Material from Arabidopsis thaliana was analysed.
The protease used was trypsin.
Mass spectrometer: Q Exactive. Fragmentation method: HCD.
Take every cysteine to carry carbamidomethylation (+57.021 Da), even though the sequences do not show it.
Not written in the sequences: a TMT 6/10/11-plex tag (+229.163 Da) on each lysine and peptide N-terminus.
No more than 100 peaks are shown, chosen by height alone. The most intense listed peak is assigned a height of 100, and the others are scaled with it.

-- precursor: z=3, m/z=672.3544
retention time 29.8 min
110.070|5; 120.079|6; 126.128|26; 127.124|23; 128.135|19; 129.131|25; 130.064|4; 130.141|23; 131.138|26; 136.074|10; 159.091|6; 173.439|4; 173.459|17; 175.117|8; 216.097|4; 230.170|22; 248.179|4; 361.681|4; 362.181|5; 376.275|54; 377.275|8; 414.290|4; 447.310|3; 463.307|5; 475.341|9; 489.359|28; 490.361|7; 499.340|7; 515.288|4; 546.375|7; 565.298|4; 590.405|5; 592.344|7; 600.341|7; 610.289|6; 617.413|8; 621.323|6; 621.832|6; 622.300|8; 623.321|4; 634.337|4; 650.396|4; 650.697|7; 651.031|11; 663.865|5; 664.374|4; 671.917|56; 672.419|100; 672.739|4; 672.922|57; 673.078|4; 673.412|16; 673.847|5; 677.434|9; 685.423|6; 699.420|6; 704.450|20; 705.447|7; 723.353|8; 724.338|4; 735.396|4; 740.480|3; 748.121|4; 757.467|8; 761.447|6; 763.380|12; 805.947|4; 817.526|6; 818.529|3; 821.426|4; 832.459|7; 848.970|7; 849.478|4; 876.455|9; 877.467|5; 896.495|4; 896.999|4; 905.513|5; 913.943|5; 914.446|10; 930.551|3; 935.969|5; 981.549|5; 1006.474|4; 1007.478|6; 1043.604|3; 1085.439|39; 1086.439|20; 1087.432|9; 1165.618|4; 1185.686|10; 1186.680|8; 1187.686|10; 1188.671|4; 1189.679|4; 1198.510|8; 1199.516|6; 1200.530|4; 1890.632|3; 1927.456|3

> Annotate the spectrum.
y1+ +K 376.275
y2+ +L 489.359
y3+ +Q 617.413
y4+ +S 704.450
y5+ +L 817.526
b3+ +DYN 622.300
b4+ +T 723.353
b7+ +CSD 1085.439
b8+ +L 1198.510
imm. Y 136.074
intact tag 230.170
reporter 126.128
reporter 127.124
reporter 128.135
reporter 129.131
reporter 130.141
reporter 131.138
y1+ iso1 377.275
y2+ iso1 490.361
y4+ iso1 705.447
y5+ iso1 818.529
b7+ iso1 1086.439
b8+ iso1 1199.516
b8+ iso2 1200.530

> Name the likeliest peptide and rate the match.
DYNTCSDLLSQLK
How sure: 0.99

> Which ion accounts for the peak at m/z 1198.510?
You are looking at b8+ at m/z 1198.510, which corresponds to the first 8 residues (DYNTCSDL), charge 1+.

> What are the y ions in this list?
y1, y2, y3, y4 and y5.